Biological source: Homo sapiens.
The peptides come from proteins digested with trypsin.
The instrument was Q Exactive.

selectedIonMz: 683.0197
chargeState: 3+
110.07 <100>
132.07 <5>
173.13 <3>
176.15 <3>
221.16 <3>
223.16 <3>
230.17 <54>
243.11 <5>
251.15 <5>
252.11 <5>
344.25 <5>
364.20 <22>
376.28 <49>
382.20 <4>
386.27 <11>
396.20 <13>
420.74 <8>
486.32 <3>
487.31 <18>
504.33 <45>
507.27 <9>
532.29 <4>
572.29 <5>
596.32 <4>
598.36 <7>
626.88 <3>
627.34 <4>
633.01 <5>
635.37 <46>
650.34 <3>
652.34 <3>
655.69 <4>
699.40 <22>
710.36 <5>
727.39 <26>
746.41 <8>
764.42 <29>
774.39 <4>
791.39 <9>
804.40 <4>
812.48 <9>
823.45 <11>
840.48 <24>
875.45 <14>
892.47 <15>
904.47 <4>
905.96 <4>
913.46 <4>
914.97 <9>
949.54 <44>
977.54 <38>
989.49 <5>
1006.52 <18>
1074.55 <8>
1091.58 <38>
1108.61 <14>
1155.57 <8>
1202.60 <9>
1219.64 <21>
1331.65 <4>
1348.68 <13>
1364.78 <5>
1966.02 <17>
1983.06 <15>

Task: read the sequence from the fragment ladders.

Precursor: m/z 683.0197; charge: 3+; neutral mass: 2046.037 Da.

The y ladder begins at 19.018 (water plus a proton) and is read from the C-terminus:
y1 376.28: +357.26 = K(+229.16)
y2 504.33: +128.05 = Q
y3 635.37: +131.04 = M
y4 764.42: +129.05 = E
y5 892.47: +128.05 = Q
y6 1006.52: +114.05 = N
Gap between the last y ion and the whole peptide (MH+): 1040.52 = residues not identified by this step

With a proton (1.007) as the starting point, the b ladder from the N-terminus reads:
b1 386.27: +385.26 = R with the terminal +229.16
b? 791.39: +405.12 = residues not identified by this step
b? 904.47: +113.08 = L/I
b? 1155.57: +251.10 = a gap that may be H + N (this step gives no order)

From b 904.47, y 1006.52 and the neutral mass: 137.06 = H

Reading, N- to C-terminus: [+229.1629]-R<gap 405.12>LHNQEMQK[+229.1629] (unresolved stretches are given as masses). Any L could be I.

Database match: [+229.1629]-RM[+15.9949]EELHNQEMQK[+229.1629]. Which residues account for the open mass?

405.12: M[+15.9949]EE, 405.121 by calculation
Whole peptide: calculated 2046.039 Da, measured 2046.037.

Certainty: high, 99%
Interpreted peaks: 110.07 imm H; 230.17 whole tag; 376.28 y1; 635.37 y3; 504.33 y2; 977.54 b6-CH4SO; 1091.58 b7-CH4SO; 764.42 y4; 727.39 b4-CH4SO; 840.48 b5-CH4SO; 1219.64 b8-CH4SO; 1006.52 y6; 487.31 y2-NH3; 892.47 y5; 875.45 y5-NH3; 396.20 b4++; 1348.68 b9-CH4SO; 386.27 b1; 791.39 b4; 1155.57 b7; 746.41 y4-H2O; 243.11 int. NQ; 989.49 y6-NH3; 251.15 int. LH; 572.29 y7++; 252.11 int. HN; 904.47 b5; 486.32 y2-H2O; 223.16 int. LH-CO